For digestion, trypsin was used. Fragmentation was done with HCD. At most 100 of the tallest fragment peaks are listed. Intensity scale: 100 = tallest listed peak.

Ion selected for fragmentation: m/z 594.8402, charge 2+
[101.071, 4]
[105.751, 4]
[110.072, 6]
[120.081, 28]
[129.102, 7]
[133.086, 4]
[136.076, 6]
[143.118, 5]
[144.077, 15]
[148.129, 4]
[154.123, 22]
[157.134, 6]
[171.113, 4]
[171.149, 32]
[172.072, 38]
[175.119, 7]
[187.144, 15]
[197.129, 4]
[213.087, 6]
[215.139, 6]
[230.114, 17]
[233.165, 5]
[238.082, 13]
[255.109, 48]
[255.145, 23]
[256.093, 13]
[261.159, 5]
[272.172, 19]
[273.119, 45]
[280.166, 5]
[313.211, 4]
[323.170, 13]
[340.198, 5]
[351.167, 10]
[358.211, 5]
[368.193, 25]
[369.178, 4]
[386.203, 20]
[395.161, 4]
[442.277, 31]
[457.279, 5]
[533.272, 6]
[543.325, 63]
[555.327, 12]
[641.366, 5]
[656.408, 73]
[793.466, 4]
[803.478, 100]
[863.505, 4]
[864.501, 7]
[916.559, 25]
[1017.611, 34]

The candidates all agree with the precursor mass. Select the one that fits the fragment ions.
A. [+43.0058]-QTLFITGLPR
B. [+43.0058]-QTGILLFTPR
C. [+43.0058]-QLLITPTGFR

Answer: A

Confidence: 90%
Fragment annotation: 803.478: y7; 656.408: y6; 543.325: y5; 255.109: b2-H2O; 273.119: b2; 172.072: b1; 1017.611: y9; 442.277: y4; 120.081: immonium F; 916.559: y8; 368.193: b3-H2O; 255.145: y2-NH3; 386.203: b3; 272.172: y2; 187.144: internal TL-CO; 144.077: a1; 256.093: b2-NH3; 175.119: y1; 533.272: b4; 215.139: internal TL; 143.118: internal GL-CO; 261.159: internal LF; 233.165: internal LF-CO; 358.211: a3; 369.178: b3-NH3; 101.071: immonium Q; 197.129: internal TL-H2O; 171.113: internal GL